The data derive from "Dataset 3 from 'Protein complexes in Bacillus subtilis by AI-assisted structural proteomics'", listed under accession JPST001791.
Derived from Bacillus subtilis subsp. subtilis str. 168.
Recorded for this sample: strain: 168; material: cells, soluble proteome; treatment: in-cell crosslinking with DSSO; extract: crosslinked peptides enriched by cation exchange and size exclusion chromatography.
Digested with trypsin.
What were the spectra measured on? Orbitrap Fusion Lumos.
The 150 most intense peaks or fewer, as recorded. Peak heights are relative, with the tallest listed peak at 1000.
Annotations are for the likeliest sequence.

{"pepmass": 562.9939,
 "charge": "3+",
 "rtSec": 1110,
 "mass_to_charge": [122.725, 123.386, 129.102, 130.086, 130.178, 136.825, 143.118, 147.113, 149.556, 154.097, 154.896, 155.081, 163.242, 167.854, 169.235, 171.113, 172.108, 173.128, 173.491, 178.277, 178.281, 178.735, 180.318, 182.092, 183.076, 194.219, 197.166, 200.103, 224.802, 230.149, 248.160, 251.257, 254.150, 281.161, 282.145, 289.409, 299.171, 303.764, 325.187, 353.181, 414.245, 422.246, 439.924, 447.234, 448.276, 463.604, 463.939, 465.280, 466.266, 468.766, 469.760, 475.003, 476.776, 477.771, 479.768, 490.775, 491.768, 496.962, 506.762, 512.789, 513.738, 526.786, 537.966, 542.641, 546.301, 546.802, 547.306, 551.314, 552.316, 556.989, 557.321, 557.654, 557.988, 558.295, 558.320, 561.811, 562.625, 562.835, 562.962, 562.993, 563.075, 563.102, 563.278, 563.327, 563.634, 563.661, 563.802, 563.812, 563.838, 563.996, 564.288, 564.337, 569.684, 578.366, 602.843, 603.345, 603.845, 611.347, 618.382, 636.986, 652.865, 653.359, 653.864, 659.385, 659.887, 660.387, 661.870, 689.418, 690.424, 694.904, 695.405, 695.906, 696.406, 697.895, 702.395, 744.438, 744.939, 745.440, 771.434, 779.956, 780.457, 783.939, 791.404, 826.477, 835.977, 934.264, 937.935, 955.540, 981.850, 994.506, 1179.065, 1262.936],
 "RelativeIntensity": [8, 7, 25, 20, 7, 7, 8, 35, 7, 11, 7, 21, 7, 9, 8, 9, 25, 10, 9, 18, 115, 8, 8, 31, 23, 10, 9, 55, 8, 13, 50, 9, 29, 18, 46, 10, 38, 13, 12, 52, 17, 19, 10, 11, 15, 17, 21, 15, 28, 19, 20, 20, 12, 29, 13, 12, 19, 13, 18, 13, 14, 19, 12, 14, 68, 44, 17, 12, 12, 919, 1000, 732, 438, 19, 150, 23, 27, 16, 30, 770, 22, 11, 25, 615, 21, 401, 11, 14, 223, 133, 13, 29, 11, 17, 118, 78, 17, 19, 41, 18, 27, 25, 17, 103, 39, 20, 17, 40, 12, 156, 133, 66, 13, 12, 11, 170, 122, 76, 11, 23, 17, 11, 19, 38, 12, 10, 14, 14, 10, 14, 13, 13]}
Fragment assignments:
- 557.321: prec-H2O 3+ isotope
- 556.989: prec-H2O 3+
- 562.993: prec 3+
- 557.654: prec-H2O 3+ 2nd isotope
- 557.988: prec-H2O 3+ 3rd isotope
- 744.438: y14 2+
- 694.904: y13 2+
- 695.405: y13 2+ isotope
- 744.939: y14 2+ isotope
- 602.843: y11 2+
- 659.385: y12 2+
- 603.345: y11 2+ isotope
- 745.440: y14 2+ 2nd isotope
- 546.301: y10 2+
- 695.906: y13 2+ 2nd isotope
- 200.103: b2
- 353.181: b4-NH3
- 248.160: y2
- 282.145: b3-NH3
- 546.802: y10 2+ isotope
- 618.382: y6
- 689.418: y7
- 659.887: y12 2+ isotope
- 826.477: y8
- 299.171: b3
- 147.113: y1
- 182.092: b2-H2O
- 477.771: y9 2+
- 466.266: b5-NH3
- 172.108: a2
- 129.102: y1-H2O
- 183.076: b2-NH3
- 779.956: y15 2+
- 463.939: y13 3+ isotope
- 130.086: y1-NH3
- 660.387: y12 2+ 2nd isotope
- 422.246: b8-H2O 2+
- 611.347: b12-H2O 2+
- 468.766: y9-H2O 2+
- 526.786: b10-NH3 2+
- 281.161: b3-H2O
- 603.845: y11 2+ 2nd isotope
- 780.457: y15 2+ isotope
- 661.870: b13-H2O 2+
- 463.604: y13 3+
- 578.366: b6-H2O
- 547.306: y10 2+ 2nd isotope
- 448.276: y4
- 465.280: b5-H2O
- 696.406: y13 2+ 3rd isotope
- 230.149: y2-H2O
- 690.424: y7 isotope
- 490.775: b9-H2O 2+
- 171.113: internal-AV
- 143.118: internal-AV-CO
Suggested sequence: QAVALLHQHAAVTVTK 0.99
Formula: C75H127N23O21
Calculated monoisotopic mass: 1685.9577 Da
Mass error: +1.3 ppm
Protein: 2-amino-4-hydroxy-6-hydroxymethyldihydropteridine pyrophosphokinase (folK, P29252)
Species: Bacillus subtilis
Precursor neutral mass: 1685.960 Da
Residues whose order the peaks leave open: A11-V12, T13-V14